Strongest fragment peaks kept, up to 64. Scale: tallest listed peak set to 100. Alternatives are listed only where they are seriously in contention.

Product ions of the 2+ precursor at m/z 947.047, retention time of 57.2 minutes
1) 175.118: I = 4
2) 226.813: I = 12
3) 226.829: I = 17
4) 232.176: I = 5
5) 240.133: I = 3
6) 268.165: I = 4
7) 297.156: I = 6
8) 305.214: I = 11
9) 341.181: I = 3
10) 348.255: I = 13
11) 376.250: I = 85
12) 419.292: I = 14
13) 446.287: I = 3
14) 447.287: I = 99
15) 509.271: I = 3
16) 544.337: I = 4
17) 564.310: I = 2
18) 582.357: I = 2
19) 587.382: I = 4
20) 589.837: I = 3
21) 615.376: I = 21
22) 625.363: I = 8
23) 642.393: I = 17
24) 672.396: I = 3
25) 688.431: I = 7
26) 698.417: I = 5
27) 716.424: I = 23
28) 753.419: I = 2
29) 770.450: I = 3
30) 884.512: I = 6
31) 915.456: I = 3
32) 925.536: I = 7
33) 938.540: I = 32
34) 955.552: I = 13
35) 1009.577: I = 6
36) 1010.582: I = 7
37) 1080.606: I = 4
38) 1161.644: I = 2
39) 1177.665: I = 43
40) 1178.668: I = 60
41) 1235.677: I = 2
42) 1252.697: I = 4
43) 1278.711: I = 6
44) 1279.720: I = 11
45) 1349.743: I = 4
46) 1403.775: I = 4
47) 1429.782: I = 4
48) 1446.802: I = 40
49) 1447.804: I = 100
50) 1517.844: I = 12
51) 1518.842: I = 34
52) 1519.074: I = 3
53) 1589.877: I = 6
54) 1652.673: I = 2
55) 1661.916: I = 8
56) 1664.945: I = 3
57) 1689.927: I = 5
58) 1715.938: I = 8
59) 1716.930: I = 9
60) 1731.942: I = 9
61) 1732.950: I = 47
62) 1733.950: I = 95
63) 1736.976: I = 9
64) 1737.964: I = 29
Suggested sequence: [+304.2071]-AAPATPAAPAQPGLLSR
Confidence: 99%
Formula: C78[13C]7H142N22[15N]2O24
Theoretical neutral mass: 1892.0804 Da
Bond coverage: 12 of 16
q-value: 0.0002
Precursor neutral mass: 1892.079 Da
Matched peaks: 175.118 y1, 240.133 int. APA, 268.165 int. PGL, 297.156 int. PAQ, 305.214 cleaved tag, 341.181 int. APAT, 348.255 a1, 376.250 b1, 419.292 a2, 447.287 b2, 509.271 int. PATPAA, 544.337 b3, 564.310 int. PAQPGL, 587.382 a4, 615.376 b4, 625.363 y6-NH3, 642.393 y6, 688.431 a5, 698.417 b5-H2O, 716.424 b5, 753.419 y7-NH3, 770.450 y7, 884.512 b7, 938.540 y9, 955.552 b8, 1009.577 y10, 1010.582 y10 M+1, 1080.606 y11, 1177.665 y12, 1178.668 y12 M+1, 1278.711 y13, 1349.743 y14, 1429.782 y15-NH3, 1446.802 y15, 1517.844 y16, 1518.842 b14

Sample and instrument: Digestion protease: trypsin. Recorded on Orbitrap Fusion Lumos.